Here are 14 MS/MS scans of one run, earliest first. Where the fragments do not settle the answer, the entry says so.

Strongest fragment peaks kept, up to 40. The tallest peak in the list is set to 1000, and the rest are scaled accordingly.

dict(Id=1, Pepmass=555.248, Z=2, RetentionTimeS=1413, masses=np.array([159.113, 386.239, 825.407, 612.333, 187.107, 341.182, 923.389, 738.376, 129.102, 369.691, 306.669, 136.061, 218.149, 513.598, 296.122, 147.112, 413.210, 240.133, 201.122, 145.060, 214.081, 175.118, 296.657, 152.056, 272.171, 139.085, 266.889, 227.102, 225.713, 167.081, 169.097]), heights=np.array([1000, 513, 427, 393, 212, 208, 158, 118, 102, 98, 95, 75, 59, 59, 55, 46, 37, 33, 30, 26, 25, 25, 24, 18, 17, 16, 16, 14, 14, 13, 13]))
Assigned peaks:
y1	147.112
y2	218.149
y4	386.239
y6	612.333
y6 2+	306.669
y9	923.389
b2	187.107
y1-H2O	129.102
y2-NH3	201.122
y7-H3PO4 2+	341.182
y8-H3PO4	738.376
y8-H3PO4 2+	369.691
y9-H3PO4	825.407
y9-H3PO4 2+	413.210
b2-H2O	169.097
a2	159.113
int. SG	145.060
int. PE	227.102
int. PAA	240.133
Ranking:
#1 SVSGS(ph)PEPAAK (99%)
Formula: C43H73N12O20P; Monoisotopic mass: 1108.4802 Da; Explained intensity: 91%; From protein: Serine/arginine repetitive matrix protein 1 (SRRM1, Q8IYB3); Stretches of unproven order: S1-V2, S3-S5, P6-E7, P8-A9

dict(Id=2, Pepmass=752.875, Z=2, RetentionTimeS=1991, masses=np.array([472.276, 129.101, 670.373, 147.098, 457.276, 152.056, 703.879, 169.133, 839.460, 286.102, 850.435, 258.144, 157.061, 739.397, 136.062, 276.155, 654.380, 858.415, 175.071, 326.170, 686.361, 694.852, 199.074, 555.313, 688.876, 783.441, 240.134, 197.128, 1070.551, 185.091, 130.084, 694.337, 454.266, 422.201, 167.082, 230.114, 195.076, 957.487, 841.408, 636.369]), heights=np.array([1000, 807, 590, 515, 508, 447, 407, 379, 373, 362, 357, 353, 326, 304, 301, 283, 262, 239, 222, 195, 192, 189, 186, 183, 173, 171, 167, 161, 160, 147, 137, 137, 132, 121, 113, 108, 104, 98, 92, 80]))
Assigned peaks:
y5	457.276
y9	839.460
y1-H2O	129.101
y1-NH3	130.084
b2-H3PO4	157.061
parent-H3PO4 2+	703.879
Ranking:
#1 S(ph)SPSVKPAVDPAAAK (25%)
#2 SSPS(ph)VKPAVDPAAAK (25%)
#3 SS(ph)PSVKPAVDPAAAK (10%)

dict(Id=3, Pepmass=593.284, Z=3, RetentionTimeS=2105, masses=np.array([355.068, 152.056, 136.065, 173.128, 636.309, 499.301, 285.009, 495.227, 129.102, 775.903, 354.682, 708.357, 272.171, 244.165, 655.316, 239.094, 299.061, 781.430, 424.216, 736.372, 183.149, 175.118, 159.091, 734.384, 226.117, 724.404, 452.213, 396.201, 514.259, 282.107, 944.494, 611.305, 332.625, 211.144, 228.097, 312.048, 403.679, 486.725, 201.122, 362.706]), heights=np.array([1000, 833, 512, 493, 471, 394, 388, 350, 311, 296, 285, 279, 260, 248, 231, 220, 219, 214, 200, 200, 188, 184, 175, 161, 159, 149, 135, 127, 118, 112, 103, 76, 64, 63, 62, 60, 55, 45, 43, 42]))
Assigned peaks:
y1	175.118
y4	499.301
y6	724.404
y6 2+	362.706
y7	781.430
y8	944.494
b7-H3PO4	736.372
Ranking:
#1 APS(ph)RQDVYGPQPQVR (65%)
#2 APSRQDVY(ph)GPQPQVR (25%)
From protein: Catenin delta-1 (CTNND1, O60716)

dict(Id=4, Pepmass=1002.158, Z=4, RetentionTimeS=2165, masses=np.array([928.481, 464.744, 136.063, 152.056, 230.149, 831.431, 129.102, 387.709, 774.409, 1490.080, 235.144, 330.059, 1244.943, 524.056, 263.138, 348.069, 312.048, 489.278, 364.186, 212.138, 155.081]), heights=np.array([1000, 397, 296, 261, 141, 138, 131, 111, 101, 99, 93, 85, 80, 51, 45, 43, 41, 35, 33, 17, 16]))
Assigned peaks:
y5	489.278
y8	774.409
y8 2+	387.709
y9	831.431
y10	928.481
y10 2+	464.744
b2	263.138
b3	364.186
b21-NH3 2+	1244.943
a2	235.144
int. PG	155.081
int. TK-H2O	212.138
int. TK	230.149
Ranking:
#1 YVTKPNS(ph)DDEDDGDEKEDDEEDKDDVPGPSTGGSLR (50%)
#2 YVT(ph)KPNSDDEDDGDEKEDDEEDKDDVPGPSTGGSLR (10%)

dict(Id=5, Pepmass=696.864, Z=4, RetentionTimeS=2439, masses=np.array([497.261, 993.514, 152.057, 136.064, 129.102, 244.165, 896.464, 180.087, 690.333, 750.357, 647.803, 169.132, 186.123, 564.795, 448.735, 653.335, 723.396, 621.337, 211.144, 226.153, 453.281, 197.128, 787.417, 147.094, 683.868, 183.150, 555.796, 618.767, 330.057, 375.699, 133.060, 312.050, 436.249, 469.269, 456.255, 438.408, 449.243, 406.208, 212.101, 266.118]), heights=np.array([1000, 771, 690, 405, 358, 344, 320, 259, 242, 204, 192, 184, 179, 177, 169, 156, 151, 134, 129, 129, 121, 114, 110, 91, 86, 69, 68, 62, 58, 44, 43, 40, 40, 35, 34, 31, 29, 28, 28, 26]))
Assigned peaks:
y2	244.165
y8	896.464
y8 2+	448.735
y9	993.514
y9 2+	497.261
y14 2+	723.396
b2	211.144
y1-H2O	129.102
y2-H2O	226.153
b12-H3PO4 2+	621.337
a2	183.150
int. PV-CO	169.132
int. GK	186.123
int. PV	197.128
int. PGLGK	453.281
Ranking:
#1 IPVNAVRPHTSS(ph)PGLGKPPGPC(cam)LQPK (45%)
#2 IPVNAVRPHTS(ph)SPGLGKPPGPC(cam)LQPK (5%)
#3 IPVNAVRPHT(ph)SSPGLGKPPGPC(cam)LQPK (5%)

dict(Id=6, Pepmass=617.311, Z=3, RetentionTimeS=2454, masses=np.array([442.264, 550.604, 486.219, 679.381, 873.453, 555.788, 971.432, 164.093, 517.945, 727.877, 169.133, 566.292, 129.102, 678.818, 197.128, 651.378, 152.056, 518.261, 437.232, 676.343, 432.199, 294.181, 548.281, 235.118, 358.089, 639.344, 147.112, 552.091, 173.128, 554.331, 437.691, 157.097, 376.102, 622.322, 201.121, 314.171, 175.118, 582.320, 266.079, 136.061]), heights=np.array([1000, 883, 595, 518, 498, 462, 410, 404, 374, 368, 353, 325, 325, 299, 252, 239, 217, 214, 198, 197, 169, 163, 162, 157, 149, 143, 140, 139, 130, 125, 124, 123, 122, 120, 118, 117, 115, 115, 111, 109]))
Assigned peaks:
y1	147.112
y4	442.264
y7 2+	437.691
y8	971.432
y8 2+	486.219
y13 2+	678.818
y16 3+	550.604
b2	201.121
y1-H2O	129.102
y6-H3PO4	639.344
y8-H3PO4	873.453
y8-H3PO4 2+	437.232
a2	173.128
int. PPV	294.181
Ranking:
#1 LSPPVASGGIPHQS(ph)PPTK (90%)
Formula: C79H129N22O27P; Monoisotopic mass: 1848.9135 Da; Explained intensity: 47%; From protein: Msx2-interacting protein (SPEN, Q96T58); Stretches of unproven order: L1-S2, P3-V5, A6-I10, H12-S14, P15-T17

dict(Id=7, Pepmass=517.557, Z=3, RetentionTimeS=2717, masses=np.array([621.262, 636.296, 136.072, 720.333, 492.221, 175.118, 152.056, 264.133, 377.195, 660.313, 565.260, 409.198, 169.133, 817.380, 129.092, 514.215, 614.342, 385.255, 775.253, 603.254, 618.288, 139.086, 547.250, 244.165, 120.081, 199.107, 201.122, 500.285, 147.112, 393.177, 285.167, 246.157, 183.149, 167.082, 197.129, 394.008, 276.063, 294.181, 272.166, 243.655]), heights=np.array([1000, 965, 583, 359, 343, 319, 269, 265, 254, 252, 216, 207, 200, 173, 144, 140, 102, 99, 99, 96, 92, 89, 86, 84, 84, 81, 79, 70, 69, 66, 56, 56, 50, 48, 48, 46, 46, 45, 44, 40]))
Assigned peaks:
y1	175.118
y2	246.157
y3	377.195
y4	492.221
y5	621.262
y6	720.333
y7	817.380
y7 2+	409.198
y5-H2O	603.254
b2-H3PO4	167.082
b3-H3PO4	264.133
b4-H3PO4	393.177
b6-H3PO4	565.260
b7-H3PO4	636.296
int. PV-CO	169.133
int. PV	197.129
Ranking:
#1 S(ph)PPETAAPVEDMAR (99%)
Formula: C61H100N17O26PS; Monoisotopic mass: 1549.6484 Da; Explained intensity: 63%; Stretches of unproven order: S1-A7

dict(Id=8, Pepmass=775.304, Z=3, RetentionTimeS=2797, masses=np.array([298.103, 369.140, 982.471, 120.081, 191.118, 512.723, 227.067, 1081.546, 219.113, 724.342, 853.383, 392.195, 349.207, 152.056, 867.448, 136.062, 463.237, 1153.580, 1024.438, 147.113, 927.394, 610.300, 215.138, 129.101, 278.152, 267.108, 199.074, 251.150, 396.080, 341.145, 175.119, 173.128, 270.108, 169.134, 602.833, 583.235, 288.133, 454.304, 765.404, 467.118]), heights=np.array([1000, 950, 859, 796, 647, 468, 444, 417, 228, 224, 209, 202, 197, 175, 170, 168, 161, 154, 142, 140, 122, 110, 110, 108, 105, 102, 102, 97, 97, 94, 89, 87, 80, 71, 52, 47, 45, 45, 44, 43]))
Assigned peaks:
y1	147.113
y2	278.152
y3	392.195
y4	463.237
y5	610.300
y6	724.342
y7	853.383
b2	219.113
y1-H2O	129.101
b3-H3PO4	288.133
a2	191.118
immonium F	120.081
Ranking:
#1 AFS(ph)VEHTSC(cam)NEEENFANMK (40%)
#2 AFSVEHTS(ph)C(cam)NEEENFANMK (35%)
#3 AFSVEHT(ph)SC(cam)NEEENFANMK (20%)
From protein: Angiogenic factor with G patch and FHA domains 1 (AGGF1, Q8N302)

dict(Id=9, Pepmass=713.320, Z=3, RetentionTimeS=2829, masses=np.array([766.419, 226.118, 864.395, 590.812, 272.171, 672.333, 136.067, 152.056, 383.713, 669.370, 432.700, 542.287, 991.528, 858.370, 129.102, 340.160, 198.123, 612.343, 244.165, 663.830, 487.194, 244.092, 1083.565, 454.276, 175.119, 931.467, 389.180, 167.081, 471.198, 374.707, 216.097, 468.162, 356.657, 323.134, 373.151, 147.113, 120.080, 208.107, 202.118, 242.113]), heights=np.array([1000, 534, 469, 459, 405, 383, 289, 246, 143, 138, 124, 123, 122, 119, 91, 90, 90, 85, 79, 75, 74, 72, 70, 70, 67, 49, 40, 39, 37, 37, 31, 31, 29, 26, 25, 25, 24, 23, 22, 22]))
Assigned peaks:
y1	175.119
y2	272.171
y8	864.395
y8 2+	432.700
b3	340.160
b4	487.194
y4-H3PO4	454.276
y6-H3PO4	612.343
y7-H3PO4	669.370
y8-H3PO4	766.419
y8-H3PO4 2+	383.713
y10-H3PO4	991.528
b3-NH3	323.134
int. PQ-CO	198.123
int. GSA	216.097
int. PQ	226.118
int. PGS	242.113
int. PQM(ox)	373.151
int. PQY	389.180
Ranking:
#1 NPQM(ox)PQYSSPQPGSALS(ph)PR (99%)
Formula: C87H137N26O33PS; Monoisotopic mass: 2136.9300 Da; Explained intensity: 60%; From protein: AT-rich interactive domain-containing protein 1A (ARID1A, O14497); Stretches of unproven order: N1-Q3, P5-Q11, P12-S17

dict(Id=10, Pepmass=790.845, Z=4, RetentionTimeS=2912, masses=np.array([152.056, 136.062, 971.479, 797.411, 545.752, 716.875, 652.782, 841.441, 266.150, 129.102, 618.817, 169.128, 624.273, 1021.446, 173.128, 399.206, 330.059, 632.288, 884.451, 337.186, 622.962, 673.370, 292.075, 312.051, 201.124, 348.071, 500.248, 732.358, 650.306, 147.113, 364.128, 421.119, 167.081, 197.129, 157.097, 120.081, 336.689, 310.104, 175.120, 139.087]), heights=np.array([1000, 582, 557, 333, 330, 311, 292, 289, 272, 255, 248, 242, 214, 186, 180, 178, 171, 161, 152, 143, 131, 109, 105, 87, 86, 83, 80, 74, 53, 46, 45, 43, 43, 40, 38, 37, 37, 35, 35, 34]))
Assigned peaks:
y1	147.113
y4	500.248
y7	797.411
y8	884.451
y9	971.479
b2	201.124
y1-H2O	129.102
y12-H3PO4 2+	618.817
y14-H3PO4 2+	716.875
b10-H3PO4	1021.446
b12-H3PO4 2+	624.273
b13-H3PO4 2+	652.782
a2	173.128
int. PVS(ph)	364.128
Ranking:
#1 SLGYHGSSYS(ph)PEGVEPVS(ph)PVSSPSLTHDK (50%)
#2 SLGYHGSS(ph)YSPEGVEPVS(ph)PVSSPSLTHDK (20%)
#3 SLGYHGS(ph)SYSPEGVEPVS(ph)PVSSPSLTHDK (20%)
From protein: Nuclear receptor corepressor 2 (NCOR2, Q9Y618)

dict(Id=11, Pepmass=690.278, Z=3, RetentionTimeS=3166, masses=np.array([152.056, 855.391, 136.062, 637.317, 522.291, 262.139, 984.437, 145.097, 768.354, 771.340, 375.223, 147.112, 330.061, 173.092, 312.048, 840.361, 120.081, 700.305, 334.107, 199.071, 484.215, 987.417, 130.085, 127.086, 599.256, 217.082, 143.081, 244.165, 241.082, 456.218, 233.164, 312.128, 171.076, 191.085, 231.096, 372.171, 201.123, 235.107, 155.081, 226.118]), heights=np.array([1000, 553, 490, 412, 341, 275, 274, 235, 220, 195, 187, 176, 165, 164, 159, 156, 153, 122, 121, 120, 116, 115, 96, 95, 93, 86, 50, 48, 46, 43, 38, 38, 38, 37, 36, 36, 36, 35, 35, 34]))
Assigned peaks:
y1	147.112
y2	262.139
y3	375.223
y4	522.291
y5	637.317
y6	768.354
y7	855.391
y8	984.437
b2	173.092
b5	484.215
y1-NH3	130.085
b2-H2O	155.081
b7-H3PO4	700.305
b8-H3PO4	771.340
b10-H3PO4	987.417
a2	145.097
a5	456.218
int. SE-H2O	199.071
int. SE	217.082
int. SSH	312.128
int. SMD	334.107
immonium F	120.081
Ranking:
#1 ATSSHFS(ph)ASEESMDFLDK (80%)
#2 ATSSHFSAS(ph)EESMDFLDK (10%)
From protein: MYND-type zinc finger-containing chromatin reader ZMYND8 (ZMYND8, Q9ULU4)

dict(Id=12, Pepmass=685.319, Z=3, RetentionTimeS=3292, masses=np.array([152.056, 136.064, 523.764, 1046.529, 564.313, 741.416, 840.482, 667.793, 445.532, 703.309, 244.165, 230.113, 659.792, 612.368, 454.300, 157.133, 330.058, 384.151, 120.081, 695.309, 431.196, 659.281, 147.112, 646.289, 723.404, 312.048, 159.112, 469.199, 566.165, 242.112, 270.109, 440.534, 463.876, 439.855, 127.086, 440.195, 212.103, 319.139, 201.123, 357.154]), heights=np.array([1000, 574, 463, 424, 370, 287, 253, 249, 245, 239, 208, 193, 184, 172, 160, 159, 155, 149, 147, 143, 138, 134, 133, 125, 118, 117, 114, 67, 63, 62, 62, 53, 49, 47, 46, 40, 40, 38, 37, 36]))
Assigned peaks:
y1	147.112
y2	244.165
y4	454.300
y6	612.368
y7	741.416
y8	840.482
y7-H2O	723.404
a2	157.133
immonium F	120.081
Ranking:
#1 AIGGEFS(ph)DTNAAVEGTPLPK (60%)
#2 AIGGEFSDT(ph)NAAVEGTPLPK (30%)
From protein: Transforming acidic coiled-coil-containing protein 1 (TACC1, O75410)

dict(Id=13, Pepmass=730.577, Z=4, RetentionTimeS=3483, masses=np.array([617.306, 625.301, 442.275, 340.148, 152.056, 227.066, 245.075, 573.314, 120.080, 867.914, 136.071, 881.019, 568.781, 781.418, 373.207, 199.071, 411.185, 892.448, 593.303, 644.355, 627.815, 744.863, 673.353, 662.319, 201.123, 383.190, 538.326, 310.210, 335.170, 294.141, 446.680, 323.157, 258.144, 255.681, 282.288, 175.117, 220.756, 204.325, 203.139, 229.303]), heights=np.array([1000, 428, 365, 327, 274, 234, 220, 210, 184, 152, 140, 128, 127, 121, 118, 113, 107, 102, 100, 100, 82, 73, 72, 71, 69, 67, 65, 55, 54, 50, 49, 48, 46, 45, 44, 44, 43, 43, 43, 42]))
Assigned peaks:
y1	175.117
y4	442.275
y5	573.314
y6	644.355
y7	781.418
y10 2+	568.781
y11 2+	617.306
b2	245.075
y8-H2O	892.448
y14-H3PO4 2+	744.863
b2-H2O	227.066
b3-H2O	340.148
b4-H2O	411.185
Ranking:
#1 EDLAYM(ox)NHIMVSVS(ph)PPEEHAMPIGR (45%)
#2 EDLAYM(ox)NHIMVS(ph)VSPPEEHAMPIGR (40%)
From protein: Transcription factor ETV6 (ETV6, P41212)

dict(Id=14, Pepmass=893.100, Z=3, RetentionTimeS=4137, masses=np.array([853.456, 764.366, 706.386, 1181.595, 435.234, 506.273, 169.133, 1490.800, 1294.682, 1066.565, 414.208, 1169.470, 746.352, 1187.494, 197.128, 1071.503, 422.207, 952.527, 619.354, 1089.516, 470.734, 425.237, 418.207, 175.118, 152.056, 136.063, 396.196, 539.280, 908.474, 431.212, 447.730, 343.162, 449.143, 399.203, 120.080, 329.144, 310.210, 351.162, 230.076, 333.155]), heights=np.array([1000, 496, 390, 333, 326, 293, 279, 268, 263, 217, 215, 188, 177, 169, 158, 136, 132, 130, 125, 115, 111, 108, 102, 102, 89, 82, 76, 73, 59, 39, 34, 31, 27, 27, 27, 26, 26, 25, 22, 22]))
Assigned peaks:
y1	175.118
y3	435.234
y4	506.273
y5	619.354
y6	706.386
y7	853.456
y8	952.527
y9	1066.565
y10	1181.595
y11	1294.682
y13	1490.800
y16 2+	908.474
b4	414.208
b11	1187.494
y3-NH3	418.207
b4-H2O	396.196
b8-H3PO4	764.366
b9-H3PO4 2+	431.212
b11-H3PO4	1089.516
b11-H2O	1169.470
int. PV-CO	169.133
int. PV	197.128
int. DN	230.076
int. PVI	310.210
int. DNV	329.144
int. IDN	343.162
int. PVID	425.237
int. PPSS(ph)	449.143
int. PVIDN	539.280
immonium F	120.080
Ranking:
#1 EGARPPSS(ph)PPMPVIDNVFSLAPYR (75%)
#2 EGARPPS(ph)SPPMPVIDNVFSLAPYR (20%)
From protein: Uncharacterized protein C15orf39 (C15orf39, Q6ZRI6)

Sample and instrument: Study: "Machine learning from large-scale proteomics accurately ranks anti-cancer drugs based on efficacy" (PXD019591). The material is from Homo sapiens. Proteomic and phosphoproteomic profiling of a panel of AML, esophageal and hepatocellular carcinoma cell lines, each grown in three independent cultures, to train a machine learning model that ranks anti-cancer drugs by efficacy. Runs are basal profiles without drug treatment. Proteins were proteolysed with trypsin. Data were collected on Q Exactive Plus.